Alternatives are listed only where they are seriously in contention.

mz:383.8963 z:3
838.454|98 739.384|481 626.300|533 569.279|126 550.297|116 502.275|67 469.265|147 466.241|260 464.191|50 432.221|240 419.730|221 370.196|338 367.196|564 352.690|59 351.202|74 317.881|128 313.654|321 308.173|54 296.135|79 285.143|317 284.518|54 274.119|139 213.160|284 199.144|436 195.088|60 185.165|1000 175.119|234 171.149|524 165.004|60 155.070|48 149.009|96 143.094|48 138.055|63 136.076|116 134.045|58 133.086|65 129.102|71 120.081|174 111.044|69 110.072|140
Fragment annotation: immonium H = 110.072, int. VV-CO = 171.149, y1 = 175.119, a2 = 185.165, int. GH = 195.088, int. VV = 199.144, b2 = 213.160, y5^2 = 285.143, int. IGH = 308.173, y6^2 = 313.654, y7^2 = 370.196, y8^2 = 419.730, y4 = 432.221, y9^2 = 469.265, y5 = 569.279, y6 = 626.300, y7 = 739.384, y8 = 838.454
Peptide call: LVVVIGHGAER, probability 99%
PTMs: none; Matched intensity: 69%; Backbone bonds with an ion: 7 of 10; Source protein: Bifunctional protein GlmU (glmU, Q2T1V2); Location: 46-56; Observed mass: 1148.667 Da

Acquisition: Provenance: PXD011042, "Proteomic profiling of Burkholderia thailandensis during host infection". The study covers Homo sapiens and Burkholderia thailandensis. The study applies BONCAT labelling (azidonorleucine incorporated through an engineered methionyl-tRNA synthetase, then biotin click chemistry and streptavidin enrichment) to Burkholderia thailandensis. It profiles the bacterial proteome during infection of A549 human lung epithelial cells and compares it with bacterial monoculture in LB. Input lysates and enriched eluates were analysed, with three biological replicates per condition for the quantitative comparison. Recorded for this sample: extract: total lysate (input); fraction: gel band 10. The protease used was trypsin. Instrument | Q Exactive.